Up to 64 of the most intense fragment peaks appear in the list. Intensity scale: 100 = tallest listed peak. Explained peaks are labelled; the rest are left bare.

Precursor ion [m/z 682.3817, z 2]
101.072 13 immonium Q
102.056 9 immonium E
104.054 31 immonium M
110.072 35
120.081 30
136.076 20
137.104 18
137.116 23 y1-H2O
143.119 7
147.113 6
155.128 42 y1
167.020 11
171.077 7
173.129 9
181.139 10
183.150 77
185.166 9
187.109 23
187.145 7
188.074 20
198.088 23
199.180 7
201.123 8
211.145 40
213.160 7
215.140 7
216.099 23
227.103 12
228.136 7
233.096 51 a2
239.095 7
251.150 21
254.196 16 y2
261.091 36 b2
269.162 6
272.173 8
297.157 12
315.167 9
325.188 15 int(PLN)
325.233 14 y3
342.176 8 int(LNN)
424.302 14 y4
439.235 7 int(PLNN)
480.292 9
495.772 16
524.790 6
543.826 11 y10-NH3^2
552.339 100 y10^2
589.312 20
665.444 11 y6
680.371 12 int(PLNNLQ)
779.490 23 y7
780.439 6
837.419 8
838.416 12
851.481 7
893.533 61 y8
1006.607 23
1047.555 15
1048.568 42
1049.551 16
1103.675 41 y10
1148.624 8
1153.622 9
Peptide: MEPLNNLQVAVK[+8.0142]
Confidence: 99%
Modifications: a heavy SILAC label on K12; Theoretical neutral mass: 1362.7421 Da; Mass error: +5.0 ppm; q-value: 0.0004; Precursor neutral mass: 1362.749 Da

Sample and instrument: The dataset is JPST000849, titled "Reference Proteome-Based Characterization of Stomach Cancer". Organism of origin: Homo sapiens. Gastric cancer cell lysates mixed with a heavy SILAC-labelled reference proteome, digested, peptides fractionated, and fractions analysed by LC-MS/MS on a Q Exactive. Experimental condition: strain: SNU-16; material: cells; health: stomach cancer; fraction: fraction 6. The peptides come from proteins digested with trypsin. The measurements used Q Exactive as the mass spectrometer and HCD for fragmentation.